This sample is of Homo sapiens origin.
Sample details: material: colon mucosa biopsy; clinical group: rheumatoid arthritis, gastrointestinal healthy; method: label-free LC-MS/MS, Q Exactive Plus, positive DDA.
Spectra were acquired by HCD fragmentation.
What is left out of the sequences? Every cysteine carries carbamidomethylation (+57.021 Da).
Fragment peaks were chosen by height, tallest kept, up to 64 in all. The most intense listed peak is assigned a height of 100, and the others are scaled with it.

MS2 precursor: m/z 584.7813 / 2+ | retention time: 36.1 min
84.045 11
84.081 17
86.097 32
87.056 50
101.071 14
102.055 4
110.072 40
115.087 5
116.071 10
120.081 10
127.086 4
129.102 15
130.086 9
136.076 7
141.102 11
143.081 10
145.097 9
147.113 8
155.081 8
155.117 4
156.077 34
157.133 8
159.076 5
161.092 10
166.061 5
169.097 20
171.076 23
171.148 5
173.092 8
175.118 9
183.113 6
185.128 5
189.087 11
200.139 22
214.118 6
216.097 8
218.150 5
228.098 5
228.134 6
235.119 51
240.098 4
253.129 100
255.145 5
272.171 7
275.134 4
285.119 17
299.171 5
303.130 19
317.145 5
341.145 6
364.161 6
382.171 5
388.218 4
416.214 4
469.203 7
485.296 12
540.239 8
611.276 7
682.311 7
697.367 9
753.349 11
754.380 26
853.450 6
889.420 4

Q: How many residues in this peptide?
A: The peptide has 12 residues.

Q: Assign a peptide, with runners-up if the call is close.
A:
  STNIAAAASEPH (prob. 0.99)

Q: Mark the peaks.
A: 156.077 [y1] | 253.129 [y2] | 382.171 [y3] | 469.203 [y4] | 540.239 [y5] | 611.276 [y6] | 682.311 [y7] | 753.349 [y8] | 189.087 [b2] | 303.130 [b3] | 416.214 [b4] | 235.119 [y2-H2O] | 364.161 [y3-H2O] | 171.076 [b2-H2O] | 285.119 [b3-H2O] | 161.092 [a2] | 275.134 [a3] | 388.218 [a4] | 115.087 [int. AA-CO] | 143.081 [int. AA] | 157.133 [int. IA-CO] | 159.076 [int. AS] | 185.128 [int. IA] | 200.139 [int. NI-CO] | 214.118 [int. AAA] | 216.097 [int. TN] | 228.134 [int. NI] | 299.171 [int. NIA] | 84.045 [Imm-E-H2O] | 86.097 [Imm-L/I] | 87.056 [Imm-N] | 102.055 [Imm-E] | 110.072 [Imm-H]

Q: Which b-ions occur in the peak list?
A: b2, b3 and b4.

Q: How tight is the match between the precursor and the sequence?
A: Against the calculated m/z of 584.7833, the error is -3.4 ppm.

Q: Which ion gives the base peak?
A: The identity of the m/z 253.129 peak is y2: the last 2 residues (PH), charge 1+.